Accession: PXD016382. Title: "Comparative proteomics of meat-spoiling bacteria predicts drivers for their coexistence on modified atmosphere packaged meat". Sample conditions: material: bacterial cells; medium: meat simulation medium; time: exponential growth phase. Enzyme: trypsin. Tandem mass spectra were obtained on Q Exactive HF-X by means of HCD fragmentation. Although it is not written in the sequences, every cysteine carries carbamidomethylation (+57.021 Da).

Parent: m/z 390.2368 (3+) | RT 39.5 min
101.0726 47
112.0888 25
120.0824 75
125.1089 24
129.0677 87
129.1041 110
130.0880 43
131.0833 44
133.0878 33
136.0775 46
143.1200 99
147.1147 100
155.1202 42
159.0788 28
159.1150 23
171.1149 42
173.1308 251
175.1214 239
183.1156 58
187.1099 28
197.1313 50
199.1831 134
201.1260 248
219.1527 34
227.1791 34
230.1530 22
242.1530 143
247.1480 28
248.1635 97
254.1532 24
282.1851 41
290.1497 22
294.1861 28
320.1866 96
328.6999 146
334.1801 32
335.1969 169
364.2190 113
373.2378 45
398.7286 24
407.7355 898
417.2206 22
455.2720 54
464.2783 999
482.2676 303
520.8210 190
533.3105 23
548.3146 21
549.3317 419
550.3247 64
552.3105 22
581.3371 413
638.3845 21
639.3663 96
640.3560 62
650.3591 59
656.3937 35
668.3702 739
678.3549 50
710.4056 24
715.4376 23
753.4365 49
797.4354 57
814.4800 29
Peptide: AGLLSAPLRDR, high, 99%
Modified residues: none; Calculated monoisotopic mass: 1167.6724 Da; Share of listed intensity explained: 62%; Bonds covered: 8 of 10
Assigned peaks:
101.0726  a2
112.0888  immonium R-NH3
129.0677  b2
131.0833  int SA-CO
143.1200  int GL-CO
159.0788  int SA
171.1149  int GL
173.1308  int LS-CO
175.1214  y1
183.1156  int LS-H2O
199.1831  int LL-CO
201.1260  int LS
227.1791  int LL
242.1530  b3
282.1851  int APL
290.1497  y2
320.1866  y5-NH3++
328.6999  y5++
364.2190  y6++
398.7286  y7-H2O++
407.7355  y7++
455.2720  y8-H2O++
464.2783  y8++
520.8210  y9++
549.3317  y10++
638.3845  y5-H2O
639.3663  y5-NH3
656.3937  y5
710.4056  y6-NH3
797.4354  y7-NH3